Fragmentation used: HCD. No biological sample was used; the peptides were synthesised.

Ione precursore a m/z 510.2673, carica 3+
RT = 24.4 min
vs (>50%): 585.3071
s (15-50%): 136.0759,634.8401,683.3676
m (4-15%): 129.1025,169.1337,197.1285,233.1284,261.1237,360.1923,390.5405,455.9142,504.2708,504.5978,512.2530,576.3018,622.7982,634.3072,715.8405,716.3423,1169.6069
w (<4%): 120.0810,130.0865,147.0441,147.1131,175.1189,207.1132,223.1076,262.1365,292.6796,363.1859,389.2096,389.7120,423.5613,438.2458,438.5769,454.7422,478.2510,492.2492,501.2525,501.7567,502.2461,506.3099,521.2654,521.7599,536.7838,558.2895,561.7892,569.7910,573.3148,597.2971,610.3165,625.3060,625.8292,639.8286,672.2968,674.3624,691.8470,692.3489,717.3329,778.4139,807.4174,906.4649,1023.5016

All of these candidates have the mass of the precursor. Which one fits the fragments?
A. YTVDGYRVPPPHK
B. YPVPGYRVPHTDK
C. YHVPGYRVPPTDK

B, YPVPGYRVPHTDK. Matching b and y ions: 3 for A, 12 for B and 6 for C.

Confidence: 99%
Fragment matches:
y1 147.1131
y2 262.1365
y3 363.1859
y5 597.2971
y9++ 536.7838
y10 1169.6069
y10++ 585.3071
y10+++ 390.5405
y11++ 634.8401
y11+++ 423.5613
y12++ 683.3676
y12+++ 455.9142
b2 261.1237
b3 360.1923
b12++ 691.8470
y1-H2O 129.1025
y1-NH3 130.0865
y10-H2O++ 576.3018
y12-H2O++ 674.3624
a2 233.1284
parent-NH3+++ 504.5978
int. PV-CO 169.1337
int. PV 197.1285
int. PGYRV 573.3148
imm. Y 136.0759
b12++ isotope 692.3489